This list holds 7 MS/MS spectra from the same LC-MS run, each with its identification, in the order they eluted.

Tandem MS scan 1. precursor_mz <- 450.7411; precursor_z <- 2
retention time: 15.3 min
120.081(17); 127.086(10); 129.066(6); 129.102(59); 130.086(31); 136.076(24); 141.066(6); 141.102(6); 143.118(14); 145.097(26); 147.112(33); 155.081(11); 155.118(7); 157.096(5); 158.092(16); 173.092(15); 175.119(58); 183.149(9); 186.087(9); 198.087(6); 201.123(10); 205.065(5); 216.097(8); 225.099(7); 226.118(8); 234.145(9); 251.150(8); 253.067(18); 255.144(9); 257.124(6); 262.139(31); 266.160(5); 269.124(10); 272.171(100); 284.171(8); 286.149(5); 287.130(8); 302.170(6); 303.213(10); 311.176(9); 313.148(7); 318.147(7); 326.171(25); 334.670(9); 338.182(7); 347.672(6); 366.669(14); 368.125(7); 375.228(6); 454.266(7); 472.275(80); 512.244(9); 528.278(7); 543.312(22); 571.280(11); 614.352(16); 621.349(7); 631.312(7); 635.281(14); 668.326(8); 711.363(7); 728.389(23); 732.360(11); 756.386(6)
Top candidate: ATNAAPLDK 0.99
Cleavages seen: 6 of 8
Peak labels: {"y1-H2O": 129.102, "y1-NH3": 130.086, "a2": 145.097, "y1": 147.112, "b2-H2O": 155.081, "b2": 173.092, "internal NAA": 257.124, "y2": 262.139, "b3-H2O": 269.124, "internal PLD": 326.171, "y4-H2O": 454.266, "y4": 472.275, "y5": 543.312, "y6": 614.352, "y7-NH3": 711.363, "y7": 728.389}

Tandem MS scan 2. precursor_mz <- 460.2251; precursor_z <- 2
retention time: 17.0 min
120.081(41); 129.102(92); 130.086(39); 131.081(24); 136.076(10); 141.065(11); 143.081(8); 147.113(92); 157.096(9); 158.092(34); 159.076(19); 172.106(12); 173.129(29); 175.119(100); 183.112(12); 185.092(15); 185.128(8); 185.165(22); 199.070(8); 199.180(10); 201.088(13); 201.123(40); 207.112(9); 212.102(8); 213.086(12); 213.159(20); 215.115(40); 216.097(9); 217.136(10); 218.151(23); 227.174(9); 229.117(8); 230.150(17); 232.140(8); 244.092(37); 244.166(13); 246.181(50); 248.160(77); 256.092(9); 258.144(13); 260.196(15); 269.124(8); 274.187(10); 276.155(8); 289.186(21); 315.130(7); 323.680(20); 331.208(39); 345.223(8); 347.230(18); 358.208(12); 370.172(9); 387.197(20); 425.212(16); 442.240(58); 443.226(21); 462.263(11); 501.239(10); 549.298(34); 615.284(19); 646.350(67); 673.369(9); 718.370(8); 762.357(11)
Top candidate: ASDPSSSLR 0.99
Cleavages seen: 5 of 8
Peak labels: {"a2": 131.081, "b2-H2O": 141.065, "y1-NH3": 158.092, "b2": 159.076, "y1": 175.119, "b3-H2O": 256.092, "y6++": 323.680, "y3-NH3": 358.208, "y4": 462.263, "y5": 549.298, "y6": 646.350}
Likely interfering peptide: ASFNNPDR [z=2] - y3 387.197, y4 501.239, y5 615.284, y6 762.357

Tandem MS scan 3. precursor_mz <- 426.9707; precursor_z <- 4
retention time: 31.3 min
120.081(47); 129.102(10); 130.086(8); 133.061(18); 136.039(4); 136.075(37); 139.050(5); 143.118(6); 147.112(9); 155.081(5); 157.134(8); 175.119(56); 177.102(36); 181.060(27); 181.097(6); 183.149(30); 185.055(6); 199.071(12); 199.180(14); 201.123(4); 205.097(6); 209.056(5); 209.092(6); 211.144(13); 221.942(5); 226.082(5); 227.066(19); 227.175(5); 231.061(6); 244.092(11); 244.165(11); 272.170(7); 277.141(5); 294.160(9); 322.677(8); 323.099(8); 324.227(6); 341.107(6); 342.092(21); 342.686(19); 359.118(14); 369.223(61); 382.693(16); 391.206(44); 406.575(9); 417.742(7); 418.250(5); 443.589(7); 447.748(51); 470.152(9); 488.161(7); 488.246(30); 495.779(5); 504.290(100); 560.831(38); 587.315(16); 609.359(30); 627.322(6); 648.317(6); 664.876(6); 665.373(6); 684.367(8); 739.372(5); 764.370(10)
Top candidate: EDDQPLLIHRPSER 0.99
Cleavages seen: 8 of 13
Peak labels: {"y1": 175.119, "internal PL-CO": 183.149, "internal LL-CO": 199.180, "internal PL": 211.144, "b2-H2O": 227.066, "internal LL": 227.175, "internal DD": 231.061, "internal DQ": 244.092, "y5++": 322.677, "internal PLL": 324.227, "b3-H2O": 342.092, "internal DDQ": 359.118, "y6-NH3++": 382.693, "y6++": 391.206, "y10+++": 406.575, "y7++": 447.748, "b4-H2O": 470.152, "b4": 488.161, "y4": 488.246, "y8-NH3++": 495.779, "y8++": 504.290, "y9++": 560.831, "y10++": 609.359, "y5-NH3": 627.322, "y11-NH3++": 664.876, "y11-NH3++ 13C": 665.373}

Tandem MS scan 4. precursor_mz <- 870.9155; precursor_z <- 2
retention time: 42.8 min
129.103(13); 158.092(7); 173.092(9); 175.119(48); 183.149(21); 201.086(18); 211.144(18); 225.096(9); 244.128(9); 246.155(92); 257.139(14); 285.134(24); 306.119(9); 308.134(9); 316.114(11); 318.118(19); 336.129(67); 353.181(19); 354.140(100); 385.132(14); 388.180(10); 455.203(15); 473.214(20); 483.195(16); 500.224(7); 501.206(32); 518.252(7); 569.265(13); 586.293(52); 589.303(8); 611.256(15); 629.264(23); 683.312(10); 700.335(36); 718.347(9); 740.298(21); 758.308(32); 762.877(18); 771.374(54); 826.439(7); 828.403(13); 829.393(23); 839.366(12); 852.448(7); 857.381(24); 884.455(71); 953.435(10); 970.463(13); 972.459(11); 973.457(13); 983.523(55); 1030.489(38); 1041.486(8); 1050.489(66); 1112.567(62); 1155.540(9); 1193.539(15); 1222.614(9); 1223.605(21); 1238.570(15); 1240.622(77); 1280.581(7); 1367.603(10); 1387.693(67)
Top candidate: ESHFQEVLANPQDAR 0.99
Cleavages seen: 11 of 14
Peak labels: {"y1-NH3": 158.092, "y1": 175.119, "internal SH": 225.096, "y2": 246.155, "internal HF-CO": 257.139, "internal HF": 285.134, "b3-H2O": 336.129, "b3": 354.140, "a4": 473.214, "b4-H2O": 483.195, "internal SHFQ": 500.224, "b4": 501.206, "y5-NH3": 569.265, "y5": 586.293, "b5-H2O": 611.256, "b5": 629.264, "y6-NH3": 683.312, "y6": 700.335, "b6-H2O": 740.298, "b6": 758.308, "y13++": 762.877, "y7": 771.374, "b7-H2O": 839.366, "b7": 857.381, "y8": 884.455, "b8-NH3": 953.435, "b8": 970.463, "y9": 983.523, "y10": 1112.567, "b10": 1155.540, "y11-H2O": 1222.614, "y11-NH3": 1223.605, "y11": 1240.622, "y12": 1387.693}

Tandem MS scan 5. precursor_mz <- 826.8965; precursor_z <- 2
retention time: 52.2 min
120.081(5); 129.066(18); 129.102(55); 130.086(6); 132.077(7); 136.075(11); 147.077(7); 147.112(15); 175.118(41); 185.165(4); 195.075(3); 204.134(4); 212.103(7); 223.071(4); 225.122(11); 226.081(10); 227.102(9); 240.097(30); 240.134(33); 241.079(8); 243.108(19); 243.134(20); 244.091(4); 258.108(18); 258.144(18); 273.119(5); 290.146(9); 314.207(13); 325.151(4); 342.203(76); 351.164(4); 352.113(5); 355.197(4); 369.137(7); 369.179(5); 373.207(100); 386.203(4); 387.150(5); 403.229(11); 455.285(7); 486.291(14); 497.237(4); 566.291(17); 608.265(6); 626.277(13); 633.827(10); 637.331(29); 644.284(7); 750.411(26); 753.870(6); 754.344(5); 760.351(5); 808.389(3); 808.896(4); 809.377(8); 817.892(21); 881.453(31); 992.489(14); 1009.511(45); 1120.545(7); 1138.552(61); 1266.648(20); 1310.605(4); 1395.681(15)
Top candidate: EQEKEQMLAYLDR 0.99
Cleavages seen: 11 of 12
Peak labels: {"Y immonium": 136.075, "y1": 175.118, "b2-H2O": 240.097, "internal EK-H2O": 240.134, "b2-NH3": 241.079, "b2": 258.108, "internal EK": 258.144, "y2-NH3": 273.119, "y2": 290.146, "b3-H2O": 369.137, "y3-NH3": 386.203, "b3": 387.150, "y3": 403.229, "b4-H2O": 497.237, "y4": 566.291, "b5-H2O": 626.277, "y10++": 633.827, "y5": 637.331, "b5": 644.284, "y6": 750.411, "y12-NH3++": 753.870, "prec-H2O++": 817.892, "y7": 881.453, "y8-NH3": 992.489, "y8": 1009.511, "y9-H2O": 1120.545, "y9": 1138.552, "y10": 1266.648, "y11": 1395.681}

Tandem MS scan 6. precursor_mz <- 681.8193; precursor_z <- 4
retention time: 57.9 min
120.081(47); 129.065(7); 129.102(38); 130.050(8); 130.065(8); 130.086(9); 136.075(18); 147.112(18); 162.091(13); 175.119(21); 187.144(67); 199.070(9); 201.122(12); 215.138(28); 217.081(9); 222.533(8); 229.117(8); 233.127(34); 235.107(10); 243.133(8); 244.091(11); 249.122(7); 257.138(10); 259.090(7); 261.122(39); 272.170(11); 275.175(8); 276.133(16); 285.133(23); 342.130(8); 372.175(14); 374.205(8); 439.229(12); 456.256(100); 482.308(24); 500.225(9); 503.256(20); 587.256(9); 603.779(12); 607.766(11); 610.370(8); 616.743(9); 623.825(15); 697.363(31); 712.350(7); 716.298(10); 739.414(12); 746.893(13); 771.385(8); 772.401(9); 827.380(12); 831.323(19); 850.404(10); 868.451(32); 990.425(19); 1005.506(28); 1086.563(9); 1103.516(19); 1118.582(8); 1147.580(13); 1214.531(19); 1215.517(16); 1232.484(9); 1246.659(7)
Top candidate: HFSQSEDTGNEVFGALHEEQPLPR 0.99
Cleavages seen: 16 of 23
Peak labels: {"F immonium": 120.081, "y1": 175.119, "a2": 257.138, "y2": 272.170, "internal FGA": 276.133, "b2": 285.133, "y4": 482.308, "b4": 500.225, "y8++": 503.256, "b5": 587.256, "y5": 610.370, "b11++": 616.743, "y11++": 623.825, "y12++": 697.363, "b6": 716.298, "y6": 739.414, "y13++": 746.893, "b7": 831.323, "y7": 868.451, "y8": 1005.506, "y9": 1118.582, "b11": 1232.484, "y11": 1246.659}

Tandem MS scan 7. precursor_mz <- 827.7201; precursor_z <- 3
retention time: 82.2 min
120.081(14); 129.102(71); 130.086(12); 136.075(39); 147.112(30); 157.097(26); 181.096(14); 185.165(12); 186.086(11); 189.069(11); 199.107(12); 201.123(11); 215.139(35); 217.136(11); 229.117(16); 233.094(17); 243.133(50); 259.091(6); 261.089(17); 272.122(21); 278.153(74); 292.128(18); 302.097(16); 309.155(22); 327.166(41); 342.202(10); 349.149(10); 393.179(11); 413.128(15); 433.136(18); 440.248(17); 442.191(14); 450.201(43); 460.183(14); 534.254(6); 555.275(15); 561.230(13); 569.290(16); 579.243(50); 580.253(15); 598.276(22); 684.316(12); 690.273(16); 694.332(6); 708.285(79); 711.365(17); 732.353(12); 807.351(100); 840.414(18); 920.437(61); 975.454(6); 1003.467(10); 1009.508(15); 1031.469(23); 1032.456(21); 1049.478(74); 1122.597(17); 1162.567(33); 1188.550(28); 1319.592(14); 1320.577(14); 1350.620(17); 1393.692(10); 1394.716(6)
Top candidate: GVDPTQIEYQGMIEIVEEGDMK 0.99
Cleavages seen: 18 of 21
Peak labels: {"a2": 129.102, "y1-NH3": 130.086, "Y immonium": 136.075, "y1": 147.112, "b2": 157.097, "internal PT-H2O": 181.096, "internal QG": 186.086, "internal GM": 189.069, "internal PT": 199.107, "internal VE-CO": 201.123, "internal IE-CO": 215.139, "internal VE": 229.117, "internal IE": 243.133, "internal EE": 259.091, "b3": 272.122, "y2": 278.153, "internal YQ": 292.128, "internal EGD": 302.097, "internal PTQ-H2O": 309.155, "internal PTQ": 327.166, "internal EIV": 342.202, "internal YQG": 349.149, "y3": 393.179, "internal EGDM": 433.136, "internal PTQI": 440.248, "internal DPTQ": 442.191, "y4": 450.201, "internal QIEY": 534.254, "y5-H2O": 561.230, "internal PTQIE": 569.290, "y5": 579.243, "b6": 598.276, "y6-H2O": 690.273, "b7-NH3": 694.332, "y6": 708.285, "b7": 711.365, "internal PTQIEY": 732.353, "y7": 807.351, "b8": 840.414, "y8": 920.437, "b9": 1003.467, "y9-H2O": 1031.469, "y9-NH3": 1032.456, "y9": 1049.478, "y10": 1162.567, "b11": 1188.550, "b12": 1319.592, "y12": 1350.620}

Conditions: Biological source: Mus musculus. Conditions of this sample: material: male germ cells; time: round spermatids; fraction: fraction 1. The protease used was trypsin. Note that the data were acquired on Q Exactive HF with HCD fragmentation.